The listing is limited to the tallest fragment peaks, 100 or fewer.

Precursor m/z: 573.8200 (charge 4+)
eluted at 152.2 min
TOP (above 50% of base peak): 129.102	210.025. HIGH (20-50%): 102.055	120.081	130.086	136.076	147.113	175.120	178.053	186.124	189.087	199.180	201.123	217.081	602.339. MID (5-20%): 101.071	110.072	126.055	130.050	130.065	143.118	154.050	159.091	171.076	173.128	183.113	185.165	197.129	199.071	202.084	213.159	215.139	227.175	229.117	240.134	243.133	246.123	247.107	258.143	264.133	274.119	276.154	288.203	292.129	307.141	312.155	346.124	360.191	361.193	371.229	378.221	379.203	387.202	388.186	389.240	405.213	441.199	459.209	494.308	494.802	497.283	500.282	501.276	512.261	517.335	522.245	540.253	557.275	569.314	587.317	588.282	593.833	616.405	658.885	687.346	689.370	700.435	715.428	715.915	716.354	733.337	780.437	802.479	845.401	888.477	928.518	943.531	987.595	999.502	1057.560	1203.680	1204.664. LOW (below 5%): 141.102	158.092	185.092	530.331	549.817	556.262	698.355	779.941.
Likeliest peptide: QYIISEELISEGKWVKLEK 0.99
Formula: C106H170N24O32 | Theoretical neutral mass: 2291.2413 Da | Precursor error: +4.2 ppm | Intensity explained: 47% | Taxon: Homo sapiens | Measured neutral mass: 2291.251 Da | Residues the ladder does not order: Q1-Y2, I4-E6, S10-E11, G12-K13
Assigned peaks: [(101.071, "a1"), (102.055, "imm(E)"), (129.102, "y1-H2O"), (130.086, "y1-NH3"), (136.076, "imm(Y)"), (147.113, "y1"), (159.091, "imm(W)"), (258.143, "y2-H2O"), (264.133, "a2"), (274.119, "b2-H2O"), (276.154, "y2"), (292.129, "b2"), (346.124, "internal SEE"), (371.229, "y3-H2O"), (387.202, "b3-H2O"), (388.186, "b3-NH3"), (389.240, "y3"), (405.213, "b3"), (459.209, "internal ISEE"), (494.308, "y8++"), (500.282, "b4-H2O"), (501.276, "b4-NH3"), (517.335, "y4"), (549.817, "y9-H2O++"), (569.314, "precursor-H2O++++"), (587.317, "b5-H2O"), (593.833, "y10-NH3++"), (602.339, "y10++"), (616.405, "y5"), (658.885, "y11++"), (715.428, "y12++"), (716.354, "b6-H2O"), (779.941, "y13++"), (780.437, "y13++ iso1"), (802.479, "y6"), (845.401, "b7-H2O"), (888.477, "b15++"), (987.595, "y8"), (1203.680, "y10")]

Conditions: Origin (species): Homo sapiens. Sample conditions: material: peripheral blood mononuclear cells; treatment: inflammatory stimulation; extract: cytoplasmic protein fraction; method: Q Exactive, shotgun LC-MS/MS. Digestion protease: trypsin. How were the ions fragmented? By HCD.